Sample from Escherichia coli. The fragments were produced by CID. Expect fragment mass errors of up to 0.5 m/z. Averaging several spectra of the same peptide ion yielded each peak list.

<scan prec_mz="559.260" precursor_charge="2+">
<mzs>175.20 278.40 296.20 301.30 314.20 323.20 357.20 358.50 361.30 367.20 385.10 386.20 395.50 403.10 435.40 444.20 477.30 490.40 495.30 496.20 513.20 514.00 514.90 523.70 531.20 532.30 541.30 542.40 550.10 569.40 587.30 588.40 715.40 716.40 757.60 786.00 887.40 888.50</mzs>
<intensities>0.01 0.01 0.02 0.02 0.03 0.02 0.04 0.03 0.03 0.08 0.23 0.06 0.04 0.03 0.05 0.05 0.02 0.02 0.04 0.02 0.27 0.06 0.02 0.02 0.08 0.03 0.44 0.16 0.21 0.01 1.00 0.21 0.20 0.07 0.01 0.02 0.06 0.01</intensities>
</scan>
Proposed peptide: ETTAQPEGER
Conf.: near certain
Lower-ranked matches: none close
Molecular formula: C44H72N14O20
Share of listed intensity explained: 69%
Bonds covered: 4 of 9
Order not fixed by the main ion series: E1-T2, T3-A4, P6-E7, G8-R10
Peak annotations:
b3-H2O: 314.20
y3: 361.30
b4-H2O: 385.10
b4-H2O isotope: 386.20
b4: 403.10
y8(2+): 444.20
b5-H2O: 513.20
b5: 531.20
b5 isotope: 532.30
precursor-H2O(2+): 550.10
y5: 587.30
y5 isotope: 588.40
y6: 715.40
y6 isotope: 716.40
y8: 887.40
y8 isotope: 888.50